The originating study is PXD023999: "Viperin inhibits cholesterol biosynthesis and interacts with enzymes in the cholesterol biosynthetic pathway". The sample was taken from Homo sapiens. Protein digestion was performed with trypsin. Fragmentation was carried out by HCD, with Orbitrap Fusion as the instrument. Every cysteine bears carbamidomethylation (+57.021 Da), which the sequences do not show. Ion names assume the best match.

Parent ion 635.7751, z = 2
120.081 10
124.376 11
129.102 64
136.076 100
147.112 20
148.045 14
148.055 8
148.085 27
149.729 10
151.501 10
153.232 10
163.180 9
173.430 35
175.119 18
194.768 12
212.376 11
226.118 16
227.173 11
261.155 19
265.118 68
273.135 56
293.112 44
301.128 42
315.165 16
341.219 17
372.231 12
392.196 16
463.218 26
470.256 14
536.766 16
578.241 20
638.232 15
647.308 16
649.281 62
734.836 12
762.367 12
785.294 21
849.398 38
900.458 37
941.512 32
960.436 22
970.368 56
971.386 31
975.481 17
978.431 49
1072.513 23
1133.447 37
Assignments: 147.112 [y(1) +K] | 261.155 [y(2) +N] | 463.218 [y(4) +SD] | 578.241 [y(5) +D] | 649.281 [y(6) +A] | 762.367 [y(7) +L] | 849.398 [y(8) +S] | 978.431 [y(9) +E] | 293.112 [b(2) +YE] | 129.102 [y(1)-H2O] | 960.436 [y(9)-H2O] | 265.118 [a(2)] | 136.076 [imm(Y)]
Sequences that fit:
#1 YEESLADSDNK, probability 0.99
Modifications: none
Molecular formula: C52H79N13O24
Calculated monoisotopic mass: 1269.5361 Da
Precursor mass error: -0.3 ppm
Matched intensity: 44%
Backbone bonds with an ion: 8 of 10
Precursor neutral mass: 1269.536 Da
Stretches of unproven order: Y1-E2, S8-D9